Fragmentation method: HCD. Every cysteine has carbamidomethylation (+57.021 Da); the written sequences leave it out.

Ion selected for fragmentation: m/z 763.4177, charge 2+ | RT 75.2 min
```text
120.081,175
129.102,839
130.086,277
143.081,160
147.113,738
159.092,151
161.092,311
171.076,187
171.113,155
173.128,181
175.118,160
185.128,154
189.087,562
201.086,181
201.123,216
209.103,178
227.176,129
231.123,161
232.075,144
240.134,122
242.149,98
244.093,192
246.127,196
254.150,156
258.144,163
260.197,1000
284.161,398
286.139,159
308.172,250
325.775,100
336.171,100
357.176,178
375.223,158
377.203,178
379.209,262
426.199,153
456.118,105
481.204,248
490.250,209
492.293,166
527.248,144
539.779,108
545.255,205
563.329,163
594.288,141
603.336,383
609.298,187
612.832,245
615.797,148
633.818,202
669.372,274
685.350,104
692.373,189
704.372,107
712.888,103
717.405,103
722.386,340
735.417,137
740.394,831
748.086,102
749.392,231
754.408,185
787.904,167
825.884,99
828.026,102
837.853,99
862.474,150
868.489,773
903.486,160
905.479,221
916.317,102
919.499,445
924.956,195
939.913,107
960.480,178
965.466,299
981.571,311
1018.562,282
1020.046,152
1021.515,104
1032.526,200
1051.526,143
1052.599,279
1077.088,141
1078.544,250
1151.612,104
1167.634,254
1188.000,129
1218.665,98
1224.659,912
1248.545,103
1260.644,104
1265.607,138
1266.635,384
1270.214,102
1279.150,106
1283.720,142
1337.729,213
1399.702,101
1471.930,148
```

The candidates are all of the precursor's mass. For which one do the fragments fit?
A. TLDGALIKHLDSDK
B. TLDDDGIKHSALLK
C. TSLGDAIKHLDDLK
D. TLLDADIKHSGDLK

Choose C, TSLGDAIKHLDDLK.

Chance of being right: 0.99
Ions assigned: 129.102 [y1-H2O], 130.086 [y1-NH3], 147.113 [y1], 161.092 [a2], 171.076 [b2-H2O], 171.113 [LG internal], 173.128 [SL-CO internal], 185.128 [AI internal], 189.087 [b2], 201.123 [SL internal], 240.134 [SLG-H2O internal], 244.093 [GDA internal], 258.144 [SLG internal], 260.197 [y2], 284.161 [b3-H2O], 286.139 [LGD internal], 357.176 [LGDA internal], 375.223 [y3], 481.204 [HLDD internal], 490.250 [y4], 527.248 [b6-H2O], 545.255 [b6], 603.336 [y5], 612.832 [y11++], 633.818 [b12++], 669.372 [y12++], 704.372 [y13-NH3++], 712.888 [y13++], 722.386 [y6-H2O], 740.394 [y6], 754.408 [precursor-H2O++], 868.489 [y7], 905.479 [b9-H2O], 981.571 [y8], 1018.562 [b10-H2O], 1052.599 [y9], 1151.612 [b11], 1167.634 [y10], 1224.659 [y11], 1266.635 [b12], 1337.729 [y12]